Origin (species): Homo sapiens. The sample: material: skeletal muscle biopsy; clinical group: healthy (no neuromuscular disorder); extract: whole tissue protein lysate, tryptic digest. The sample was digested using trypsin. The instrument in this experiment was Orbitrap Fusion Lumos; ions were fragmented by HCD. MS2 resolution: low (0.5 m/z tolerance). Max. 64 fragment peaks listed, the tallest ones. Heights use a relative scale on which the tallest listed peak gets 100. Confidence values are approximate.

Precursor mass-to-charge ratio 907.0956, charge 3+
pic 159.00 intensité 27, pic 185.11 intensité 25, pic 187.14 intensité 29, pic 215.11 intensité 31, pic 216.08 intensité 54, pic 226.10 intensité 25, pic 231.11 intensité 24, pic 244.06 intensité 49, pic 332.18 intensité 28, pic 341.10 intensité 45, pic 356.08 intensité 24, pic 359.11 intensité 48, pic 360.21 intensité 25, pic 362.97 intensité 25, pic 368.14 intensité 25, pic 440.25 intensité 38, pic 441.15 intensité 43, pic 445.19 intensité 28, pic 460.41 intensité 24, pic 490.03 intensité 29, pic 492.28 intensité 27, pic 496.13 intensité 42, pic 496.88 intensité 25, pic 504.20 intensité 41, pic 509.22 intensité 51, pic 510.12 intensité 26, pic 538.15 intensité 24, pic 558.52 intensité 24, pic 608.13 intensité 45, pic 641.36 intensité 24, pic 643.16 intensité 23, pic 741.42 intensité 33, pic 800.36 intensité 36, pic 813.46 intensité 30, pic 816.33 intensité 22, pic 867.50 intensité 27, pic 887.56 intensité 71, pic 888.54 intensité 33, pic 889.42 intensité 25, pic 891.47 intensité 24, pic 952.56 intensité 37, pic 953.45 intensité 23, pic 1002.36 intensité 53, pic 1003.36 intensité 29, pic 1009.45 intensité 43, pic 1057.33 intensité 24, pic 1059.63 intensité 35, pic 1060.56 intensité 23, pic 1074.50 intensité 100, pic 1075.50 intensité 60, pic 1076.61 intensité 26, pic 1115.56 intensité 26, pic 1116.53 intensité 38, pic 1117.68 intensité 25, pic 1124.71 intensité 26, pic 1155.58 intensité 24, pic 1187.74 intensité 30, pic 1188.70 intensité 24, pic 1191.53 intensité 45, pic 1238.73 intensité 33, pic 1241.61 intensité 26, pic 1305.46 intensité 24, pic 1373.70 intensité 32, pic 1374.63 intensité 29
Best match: NEDLTELLNGMDEELDSPEELGKK with an M+1 precursor (confidence 0.45); alternatively NEDLTELLN[Deamidated]GMDEELDSPEELGKK (confidence 0.25)
Ions assigned (best match): 887.56 -> y8; 216.08 -> a2; 1002.36 -> y9; 244.06 -> b2; 359.11 -> b3; 341.10 -> b3-H2O; 1009.45 -> y18²⁺; 952.56 -> y17²⁺; 800.36 -> y7; 888.54 -> y8 iso1; 1373.70 -> y12; 1003.36 -> y9 iso1; 1374.63 -> y12 iso1; 445.19 -> y4; 332.18 -> y3; 1115.56 -> y10; 226.10 -> b2-H2O; 558.52 -> y10²⁺